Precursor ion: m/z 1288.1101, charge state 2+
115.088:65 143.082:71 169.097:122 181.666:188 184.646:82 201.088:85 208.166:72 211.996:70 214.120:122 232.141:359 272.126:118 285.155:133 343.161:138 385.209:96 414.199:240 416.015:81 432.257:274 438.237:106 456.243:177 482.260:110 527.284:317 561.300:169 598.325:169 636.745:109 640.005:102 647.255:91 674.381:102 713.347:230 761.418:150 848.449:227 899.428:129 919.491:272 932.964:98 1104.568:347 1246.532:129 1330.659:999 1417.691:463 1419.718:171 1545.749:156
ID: AAAAELADWMQSPEGQASSLESIGR, 99%
Modifications: none; Chemical formula: C108H171N31O40S; Calculated monoisotopic mass: 2574.2020 Da; Mass error: +1.4 ppm; Intensity explained: 76%; Bond coverage: 19 of 24; Taxon: Mycobacterium tuberculosis; Neutral mass: 2574.206 Da; Order not fixed by the main ion series: P13-E14, G15-Q16, S22-I23, G24-R25
Peaks accounted for:
- 232.14: y2
- 432.26: y4
- 561.30: y5
- 674.38: y6
- 761.42: y7
- 848.45: y8
- 919.49: y9
- 1104.57: y11
- 1330.66: y13
- 1417.69: y14
- 1545.75: y15
- 143.08: b2
- 214.12: b3
- 285.16: b4
- 414.20: b5
- 527.28: b6
- 598.33: b7
- 713.35: b8
- 899.43: b9
- 115.09: a2
- 201.09: AE internal
- 272.13: AAE internal
- 343.16: AAAE internal
- 385.21: AAEL internal

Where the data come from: Species sampled: Mycobacterium tuberculosis H37Rv. Protein cleavage by trypsin. These spectra were measured on Orbitrap Eclipse.